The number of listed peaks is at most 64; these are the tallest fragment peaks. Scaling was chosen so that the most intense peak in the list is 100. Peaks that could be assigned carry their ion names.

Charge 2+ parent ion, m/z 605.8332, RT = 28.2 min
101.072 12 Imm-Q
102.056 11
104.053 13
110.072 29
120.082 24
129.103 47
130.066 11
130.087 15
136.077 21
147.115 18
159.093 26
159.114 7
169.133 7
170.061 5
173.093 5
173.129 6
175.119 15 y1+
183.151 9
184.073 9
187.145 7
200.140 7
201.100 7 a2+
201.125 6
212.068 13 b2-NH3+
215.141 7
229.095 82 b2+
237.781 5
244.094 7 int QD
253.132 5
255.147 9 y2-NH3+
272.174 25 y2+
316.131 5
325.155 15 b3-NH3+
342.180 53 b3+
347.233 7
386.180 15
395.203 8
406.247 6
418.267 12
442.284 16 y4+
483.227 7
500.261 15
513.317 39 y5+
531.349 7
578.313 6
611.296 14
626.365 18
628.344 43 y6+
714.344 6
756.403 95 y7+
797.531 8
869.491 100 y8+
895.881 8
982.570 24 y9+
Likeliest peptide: NNLLQDAGLPR, 0.99
Chemical formula: C51H87N17O17
Error: +4.3 ppm
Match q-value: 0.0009
From protein: Coat F domain-containing protein (SAMN02745219_02348, A0A1M6IJE2)
Measured neutral mass: 1209.652 Da

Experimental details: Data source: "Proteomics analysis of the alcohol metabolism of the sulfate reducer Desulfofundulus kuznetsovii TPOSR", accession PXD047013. The sample material stems from Desulfofundulus sp. TPOSR. The sample: strain: TPOSR (DSM 110707); genome: GCF_011393055.1; material: cells; treatment: methanol (20 mM) as electron donor; time: mid-exponential phase. Protease for the digest: trypsin. Run on Orbitrap Exploris 480, fragmented with HCD.